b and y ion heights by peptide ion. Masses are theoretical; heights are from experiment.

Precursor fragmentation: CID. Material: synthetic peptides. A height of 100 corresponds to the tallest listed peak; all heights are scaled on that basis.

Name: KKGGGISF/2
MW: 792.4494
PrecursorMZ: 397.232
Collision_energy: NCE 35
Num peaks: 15
166.0863 90 y1
253.1183 100 y2
257.1972 13 b2
271.1765 2 b6 2+
314.2187 6 b3
314.6925 33 b7 2+
366.2024 4 y3
371.2401 3 b4
423.2238 2 y4
428.2616 3 b5
480.2453 3 y5
537.2667 9 y6
541.3456 83 b6
628.3777 70 b7
665.3617 25 y7

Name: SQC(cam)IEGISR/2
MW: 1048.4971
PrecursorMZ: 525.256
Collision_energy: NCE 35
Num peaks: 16
175.1190 2 y1
216.0979 30 b2
262.1510 30 y2
375.2350 4 y3
376.1285 19 b3
417.7105 8 y7 2+
432.2565 30 y4
481.7398 3 y8 2+
489.2126 12 b4
561.2991 43 y5
618.2552 11 b5
674.3832 34 y6
675.2767 12 b6
788.3607 18 b7
834.4138 100 y7
875.3928 3 b8

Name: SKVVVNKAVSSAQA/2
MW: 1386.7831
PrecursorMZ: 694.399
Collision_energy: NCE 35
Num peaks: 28
216.1343 6 b2
218.1135 8 y2
289.1506 5 y3
315.2027 10 b3
376.1827 5 y4
414.2711 26 b4
463.2147 25 y5
513.3395 36 b5
537.3011 2 y11 2+
550.3271 3 b11 2+
562.2831 11 y6
585.8457 17 b12 2+
586.8353 4 y12 2+
627.3824 13 b6
633.3203 16 y7
649.8750 100 b13 2+
650.8828 57 y13 2+
755.4774 15 b7
761.4152 10 y8
826.5145 18 b8
875.4581 34 y9
925.5829 99 b9
974.5266 34 y10
1012.6149 26 b10
1073.5950 35 y11
1099.6470 15 b11
1170.6841 47 b12
1172.6633 30 y12

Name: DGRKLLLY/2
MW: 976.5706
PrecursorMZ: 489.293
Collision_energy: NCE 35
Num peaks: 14
182.0812 11 y1
285.6715 1 b5 2+
295.1652 16 y2
329.1568 2 b3
342.2136 11 b6 2+
398.7556 97 b7 2+
403.2683 1 y6 2+
408.2493 16 y3
431.7791 100 y7 2+
457.2518 7 b4
570.3358 15 b5
649.4283 2 y5
683.4199 36 b6
796.5040 13 b7

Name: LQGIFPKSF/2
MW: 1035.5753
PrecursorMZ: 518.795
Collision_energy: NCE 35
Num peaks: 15
166.0863 3 y1
242.1499 38 b2
253.1183 4 y2
299.1714 12 b3
381.2133 4 y3
412.2554 19 b4
436.2554 3 b8 2+
462.2529 8 y8 2+
478.2660 33 y4
559.3239 11 b5
625.3344 53 y5
738.4185 6 y6
784.4716 4 b7
795.4399 100 y7
871.5036 4 b8

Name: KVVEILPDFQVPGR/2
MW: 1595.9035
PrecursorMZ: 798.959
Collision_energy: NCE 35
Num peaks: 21
327.2391 2 b3
329.1932 8 y3
428.2616 3 y4
456.2816 3 b4
556.3202 2 y5
569.3657 11 b5
682.4498 39 b6
683.3925 10 b12 2+
703.3886 19 y6
779.5026 1 b7
818.4155 3 y7
894.5295 8 b8
915.4683 100 y8
1028.5524 37 y9
1041.5979 2 b9
1141.6365 13 y10
1169.6565 2 b10
1268.7249 11 b11
1270.6790 9 y11
1369.7474 11 y12
1468.8158 3 y13

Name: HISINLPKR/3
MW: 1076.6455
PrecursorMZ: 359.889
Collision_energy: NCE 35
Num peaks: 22
169.5948 2 b3 2+
175.1190 10 y1
200.6370 25 y3 2+
226.1368 3 b4 2+
251.1503 29 b2
257.1790 5 y4 2+
283.1583 4 b5 2+
303.2139 7 y2
314.2005 10 y5 2+
338.1823 6 b3
339.7003 2 b6 2+
370.7425 7 y6 2+
400.2667 100 y3
414.2585 80 y7 2+
451.2664 9 b4
452.2742 2 b8 2+
470.8005 64 y8 2+
513.3508 11 y4
565.3093 47 b5
627.3937 13 y5
678.3933 4 b6
740.4777 2 y6

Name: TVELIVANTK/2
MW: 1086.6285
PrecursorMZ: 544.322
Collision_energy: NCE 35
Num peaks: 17
201.1234 28 b2
248.1605 4 y2
330.1660 21 b3
362.2034 49 y3
433.2405 49 y4
443.2500 34 b4
444.2635 15 y8 2+
493.7977 2 y9 2+
532.3090 65 y5
556.3341 19 b5
645.3930 50 y6
655.4025 22 b6
726.4396 29 b7
758.4771 29 y7
840.4825 3 b8
887.5197 100 y8
941.5302 2 b9

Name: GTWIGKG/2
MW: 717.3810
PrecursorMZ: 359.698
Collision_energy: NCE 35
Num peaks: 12
159.0764 36 b2
204.1343 3 y2
261.1557 76 y3
280.6632 86 y5 2+
322.1818 31 b6 2+
331.1870 2 y6 2+
345.1557 15 b3
374.2398 43 y4
458.2398 56 b4
515.2612 4 b5
560.3191 100 y5
643.3562 10 b6

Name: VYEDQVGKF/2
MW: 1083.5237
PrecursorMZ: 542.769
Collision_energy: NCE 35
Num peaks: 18
166.0863 11 y1
263.1390 33 b2
294.1812 8 y2
351.2027 31 y3
392.1816 9 b3
411.7032 1 y7 2+
450.2711 18 y4
460.2296 9 b8 2+
493.2349 11 y8 2+
507.2086 10 b4
578.3297 7 y5
635.2672 16 b5
693.3566 26 y6
734.3356 34 b6
791.3570 16 b7
822.3992 100 y7
919.4520 35 b8
985.4625 11 y8

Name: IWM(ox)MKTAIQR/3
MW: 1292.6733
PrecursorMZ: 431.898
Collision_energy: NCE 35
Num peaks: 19
175.1190 3 y1
244.1530 1 y4 2+
294.6768 4 y5 2+
300.1707 14 b2
303.1775 6 y2
353.6744 4 b5 2+
358.7243 3 y6 2+
404.1982 11 b6 2+
416.2616 13 y3
424.2446 8 y7 2+
447.2061 4 b3
487.2987 6 y4
497.7623 54 y8 2+
560.2881 4 b9 2+
578.2465 2 b4
588.3464 7 y5
590.8019 100 y9 2+
706.3415 3 b5
716.4413 1 y6

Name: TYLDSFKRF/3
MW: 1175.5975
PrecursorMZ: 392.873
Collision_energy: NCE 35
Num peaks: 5
265.1183 9 b2
342.6950 6 y5 2+
400.2085 2 y6 2+
456.7505 100 y7 2+
538.2822 23 y8 2+

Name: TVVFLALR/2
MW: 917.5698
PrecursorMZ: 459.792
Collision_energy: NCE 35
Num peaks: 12
175.1190 2 y1
201.1234 37 b2
288.2030 6 y2
300.1918 13 b3
359.2401 19 y3
447.2602 5 b4
472.3242 10 y4
560.3442 5 b5
619.3926 29 y5
631.3813 3 b6
718.4610 100 y6
744.4655 2 b7

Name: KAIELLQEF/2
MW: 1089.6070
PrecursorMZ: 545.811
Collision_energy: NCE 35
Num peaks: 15
166.0863 21 y1
278.1787 6 b5 2+
295.1288 27 y2
313.2234 15 b3
398.7500 6 b7 2+
423.1874 38 y3
442.2660 19 b4
463.2713 44 b8 2+
536.2715 81 y4
555.3501 46 b5
649.3555 17 y5
668.4341 71 b6
778.3981 21 y6
796.4927 100 b7
925.5353 65 b8